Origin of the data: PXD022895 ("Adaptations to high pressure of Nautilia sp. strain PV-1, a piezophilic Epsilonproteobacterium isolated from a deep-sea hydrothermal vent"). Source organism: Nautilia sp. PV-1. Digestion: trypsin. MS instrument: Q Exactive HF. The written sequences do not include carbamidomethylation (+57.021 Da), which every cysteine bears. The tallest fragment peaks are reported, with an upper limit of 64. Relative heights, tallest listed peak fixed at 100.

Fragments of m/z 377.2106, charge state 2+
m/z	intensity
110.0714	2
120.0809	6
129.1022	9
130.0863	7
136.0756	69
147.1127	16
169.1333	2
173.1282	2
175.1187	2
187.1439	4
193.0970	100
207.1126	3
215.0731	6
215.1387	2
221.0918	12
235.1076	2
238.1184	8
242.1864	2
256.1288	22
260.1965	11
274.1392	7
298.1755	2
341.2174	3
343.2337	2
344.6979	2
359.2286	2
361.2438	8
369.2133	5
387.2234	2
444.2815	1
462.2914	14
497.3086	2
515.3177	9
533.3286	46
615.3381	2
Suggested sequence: GYATTIK (prob. 98%)
Elemental formula: C34H56N8O11; Monoisotopic mass: 752.4069 Da; Precursor mass error: -0.3 ppm; Share of listed intensity explained: 89%; Bond coverage: 5 of 6; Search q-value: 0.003; Residues whose order the peaks leave open: G1-Y2
Peaks accounted for:
110.0714	2	unassigned
120.0809	6	unassigned
129.1022	9	y1-H2O
130.0863	7	y1-NH3
136.0756	69	immonium Y
147.1127	16	y1
169.1333	2	unassigned
173.1282	2	unassigned
175.1187	2	unassigned
187.1439	4	TI-CO internal
193.0970	100	a2
207.1126	3	YA-CO internal
215.0731	6	unassigned
215.1387	2	TI internal
221.0918	12	b2
235.1076	2	YA internal
238.1184	8	unassigned
242.1864	2	y2-H2O
256.1288	22	ATT-H2O internal
260.1965	11	y2
274.1392	7	ATT internal
298.1755	2	unassigned
341.2174	3	unassigned
343.2337	2	y3-H2O
344.6979	2	unassigned
359.2286	2	unassigned
361.2438	8	y3
369.2133	5	unassigned
387.2234	2	ATTI internal
444.2815	1	y4-H2O
462.2914	14	y4
497.3086	2	unassigned
515.3177	9	y5-H2O
533.3286	46	y5
615.3381	2	unassigned